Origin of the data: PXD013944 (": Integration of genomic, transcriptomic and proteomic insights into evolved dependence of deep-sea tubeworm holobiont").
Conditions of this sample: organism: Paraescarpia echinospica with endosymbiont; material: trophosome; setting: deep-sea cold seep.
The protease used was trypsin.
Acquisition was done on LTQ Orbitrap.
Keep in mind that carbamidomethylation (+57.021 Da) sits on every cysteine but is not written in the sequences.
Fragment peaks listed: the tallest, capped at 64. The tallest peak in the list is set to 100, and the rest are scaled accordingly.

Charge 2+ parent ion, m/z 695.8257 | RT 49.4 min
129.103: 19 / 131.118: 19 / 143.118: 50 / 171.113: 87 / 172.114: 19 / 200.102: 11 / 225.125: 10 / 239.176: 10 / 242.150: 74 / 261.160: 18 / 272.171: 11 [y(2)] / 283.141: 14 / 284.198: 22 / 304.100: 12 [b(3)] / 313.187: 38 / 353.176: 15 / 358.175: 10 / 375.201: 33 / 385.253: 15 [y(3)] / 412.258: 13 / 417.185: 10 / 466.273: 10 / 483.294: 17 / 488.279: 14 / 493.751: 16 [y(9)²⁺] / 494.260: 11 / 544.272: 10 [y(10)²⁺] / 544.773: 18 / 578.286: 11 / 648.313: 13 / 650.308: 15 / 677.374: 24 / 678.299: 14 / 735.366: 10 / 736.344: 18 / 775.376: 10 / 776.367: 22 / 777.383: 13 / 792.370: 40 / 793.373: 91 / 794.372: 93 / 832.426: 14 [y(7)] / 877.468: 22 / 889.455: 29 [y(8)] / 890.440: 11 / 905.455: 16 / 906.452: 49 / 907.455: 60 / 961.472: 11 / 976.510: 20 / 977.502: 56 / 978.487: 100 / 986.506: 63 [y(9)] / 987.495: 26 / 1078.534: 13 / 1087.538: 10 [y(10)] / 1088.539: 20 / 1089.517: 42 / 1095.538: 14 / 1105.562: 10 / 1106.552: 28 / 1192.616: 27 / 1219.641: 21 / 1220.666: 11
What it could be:
- MGDTPGGQFDIPR | 90%
Mods: none | Share of listed intensity explained: 11% | Bond coverage: 6 of 12 | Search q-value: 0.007 | Precursor neutral mass: 1389.637 Da | Order not fixed by the main ion series: M1-D3, G7-D10, P12-R13